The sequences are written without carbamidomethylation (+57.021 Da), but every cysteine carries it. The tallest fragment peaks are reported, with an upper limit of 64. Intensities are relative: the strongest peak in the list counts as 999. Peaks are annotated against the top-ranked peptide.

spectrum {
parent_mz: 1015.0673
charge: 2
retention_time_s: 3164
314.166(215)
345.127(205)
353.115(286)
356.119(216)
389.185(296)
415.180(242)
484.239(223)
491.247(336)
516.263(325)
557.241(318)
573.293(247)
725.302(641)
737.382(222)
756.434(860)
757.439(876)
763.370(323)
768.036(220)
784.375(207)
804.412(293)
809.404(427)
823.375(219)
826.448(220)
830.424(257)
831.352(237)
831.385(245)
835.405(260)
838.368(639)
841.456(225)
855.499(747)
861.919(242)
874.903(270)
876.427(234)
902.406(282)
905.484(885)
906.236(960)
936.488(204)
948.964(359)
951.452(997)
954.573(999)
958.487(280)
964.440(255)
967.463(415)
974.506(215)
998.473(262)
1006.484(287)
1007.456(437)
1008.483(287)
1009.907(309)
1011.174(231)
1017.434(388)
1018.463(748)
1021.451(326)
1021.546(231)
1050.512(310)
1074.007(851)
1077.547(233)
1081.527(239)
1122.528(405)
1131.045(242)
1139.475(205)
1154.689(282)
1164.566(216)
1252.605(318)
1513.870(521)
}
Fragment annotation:
516.26: b5
756.43: y7
757.44: y14++
855.50: y8
954.57: y9
958.49: b9-H2O
1154.69: y11
1513.87: y14
Ranked matches:
- VITSDPYVTVVVPQATLAR | strong
Theoretical neutral mass: 2028.1255 Da; Error: -2.7 ppm; Matched intensity: 20%; Bonds covered: 5 of 18; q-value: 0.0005; Neutral mass: 2028.120 Da

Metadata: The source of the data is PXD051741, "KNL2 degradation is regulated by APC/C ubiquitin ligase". Species: Arabidopsis thaliana. Experimental condition: extract: IgG bead affinity purification, in-gel tryptic digest. Cleavage enzyme: trypsin. The instrument in this experiment was maXis.